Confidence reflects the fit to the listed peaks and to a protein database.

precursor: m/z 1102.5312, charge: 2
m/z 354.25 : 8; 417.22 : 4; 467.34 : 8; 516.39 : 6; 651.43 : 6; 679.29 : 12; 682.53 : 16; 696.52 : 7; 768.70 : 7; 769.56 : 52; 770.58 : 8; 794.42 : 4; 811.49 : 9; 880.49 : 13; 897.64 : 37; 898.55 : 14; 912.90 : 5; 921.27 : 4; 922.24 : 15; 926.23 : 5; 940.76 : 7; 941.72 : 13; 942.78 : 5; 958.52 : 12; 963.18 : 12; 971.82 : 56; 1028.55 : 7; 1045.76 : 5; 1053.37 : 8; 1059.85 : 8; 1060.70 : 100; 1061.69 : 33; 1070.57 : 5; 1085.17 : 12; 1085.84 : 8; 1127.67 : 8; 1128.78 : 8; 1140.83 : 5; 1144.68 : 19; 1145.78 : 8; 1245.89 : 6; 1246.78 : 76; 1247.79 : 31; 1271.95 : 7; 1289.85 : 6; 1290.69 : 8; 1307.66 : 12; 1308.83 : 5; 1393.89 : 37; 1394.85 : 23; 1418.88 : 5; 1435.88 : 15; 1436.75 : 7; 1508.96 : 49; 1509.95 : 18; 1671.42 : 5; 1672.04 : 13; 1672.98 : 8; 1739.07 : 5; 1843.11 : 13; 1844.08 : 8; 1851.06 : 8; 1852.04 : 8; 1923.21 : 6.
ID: VYVGNYDFWYQSSQLAQK(+8) [0.99]
Molecular formula: C97[13C]6H142N22[15N]2O30 | Intensity explained: 81% | Backbone bonds with an ion: 13 of 17 | Source protein: ABC transporter ATP-binding protein (NWMN_1303, A0A0H3KCP0) | Location: 232-249 | Taxon: Staphylococcus aureus | Neutral mass: 2203.048 Da | Order not fixed by the main ion series: G4-N5, S13-Q14, A16-K18
Interpreted peaks:
- y3+, 354.25
- y4+, 467.34
- y6+, 682.53
- y7+, 769.56
- y8+, 897.64
- y9+, 1060.70
- y10+, 1246.78
- y11+, 1393.89
- y12+, 1508.96
- y13+, 1672.04
- y15+, 1843.11
- y15++, 922.24
- y16++, 971.82
- y17++, 1053.37
- b6+, 696.52
- b7+, 811.49
- b8+, 958.52
- b9+, 1144.68
- b10+, 1307.66
- b11+, 1435.88
- b15+, 1851.06
- b5-NH3+, 516.39
- b7-NH3+, 794.42
- b9-NH3+, 1127.67
- b10-H2O+, 1289.85
- b10-NH3+, 1290.69
- b11-NH3+, 1418.88
- y7+ iso1, 770.58
- y8+ iso1, 898.55
- y9+ iso1, 1061.69
- b9+ iso1, 1145.78
- y10+ iso1, 1247.79
- b10+ iso1, 1308.83
- y11+ iso1, 1394.85
- b11+ iso1, 1436.75
- y12+ iso1, 1509.95
- y13+ iso1, 1672.98
- y15+ iso1, 1844.08
- b15+ iso1, 1852.04

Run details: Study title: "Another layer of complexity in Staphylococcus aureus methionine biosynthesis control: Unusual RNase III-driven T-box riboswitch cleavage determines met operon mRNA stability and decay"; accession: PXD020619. This one is from Staphylococcus aureus subsp. aureus str. Newman. Enzyme: trypsin. Peptides were fragmented with CID. Fragments were measured at unit resolution, so match them within 0.5 m/z.